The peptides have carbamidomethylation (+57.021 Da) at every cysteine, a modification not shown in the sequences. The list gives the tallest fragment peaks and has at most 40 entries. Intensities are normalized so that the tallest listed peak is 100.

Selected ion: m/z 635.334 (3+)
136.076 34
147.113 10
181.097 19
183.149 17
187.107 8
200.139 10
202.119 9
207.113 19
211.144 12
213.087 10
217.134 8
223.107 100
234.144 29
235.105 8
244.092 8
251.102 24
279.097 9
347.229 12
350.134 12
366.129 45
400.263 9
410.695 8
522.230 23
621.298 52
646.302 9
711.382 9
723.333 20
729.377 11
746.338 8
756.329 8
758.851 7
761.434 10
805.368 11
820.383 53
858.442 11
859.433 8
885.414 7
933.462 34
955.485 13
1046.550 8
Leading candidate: PIKPM(+15.99)QFLGDEETVRK 0.65 / none of these 0.35
Precursor neutral mass: 1902.980 Da
Peaks accounted for: 147.113 (y(1) +K); 933.462 (y(8)); 1046.550 (y(9) +L); 211.144 (b(2) +PI); 711.382 (b(6)); 858.442 (b(7) +F); 183.149 (a(2))

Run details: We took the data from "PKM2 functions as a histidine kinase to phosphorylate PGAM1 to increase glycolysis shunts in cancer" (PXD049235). organism=Homo sapiens. The sample: strain: A549; material: cells; extract: PGAM1 immunoprecipitate, in-gel digest. For digestion, trypsin was used. Setup: Q Exactive HF, HCD.